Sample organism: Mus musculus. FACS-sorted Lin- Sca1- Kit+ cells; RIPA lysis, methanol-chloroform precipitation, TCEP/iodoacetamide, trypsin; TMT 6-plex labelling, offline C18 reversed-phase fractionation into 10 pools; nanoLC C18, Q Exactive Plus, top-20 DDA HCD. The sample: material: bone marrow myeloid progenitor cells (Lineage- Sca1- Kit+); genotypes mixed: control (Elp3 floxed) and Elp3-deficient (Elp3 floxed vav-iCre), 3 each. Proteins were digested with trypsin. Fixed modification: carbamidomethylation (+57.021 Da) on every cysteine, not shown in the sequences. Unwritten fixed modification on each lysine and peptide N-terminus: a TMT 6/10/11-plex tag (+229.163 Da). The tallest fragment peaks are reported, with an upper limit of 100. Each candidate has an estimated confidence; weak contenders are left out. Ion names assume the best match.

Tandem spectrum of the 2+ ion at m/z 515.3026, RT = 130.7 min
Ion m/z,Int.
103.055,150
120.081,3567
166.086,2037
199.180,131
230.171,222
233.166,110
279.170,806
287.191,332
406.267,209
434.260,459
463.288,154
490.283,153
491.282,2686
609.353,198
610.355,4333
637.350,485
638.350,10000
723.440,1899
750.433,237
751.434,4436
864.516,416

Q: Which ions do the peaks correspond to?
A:
120.081: imm. F
166.086: y1
230.171: whole tag
279.170: y2
287.191: b1
406.267: a2
434.260: b2
463.288: a3
491.282: b3
610.355: a4
638.350: b4
723.440: a5
751.434: b5
864.516: b6

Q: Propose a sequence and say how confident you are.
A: GFGFILF - 99%

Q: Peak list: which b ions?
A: b1, b2, b3, b4, b5 and b6.

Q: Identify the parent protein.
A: Heterogeneous nuclear ribonucleoprotein A/B (Hnrnpab, Q99020), residues 117 to 123.

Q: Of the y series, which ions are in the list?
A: y1 and y2.

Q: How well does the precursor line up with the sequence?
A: Calculated m/z: 515.3022; error: +0.8 ppm.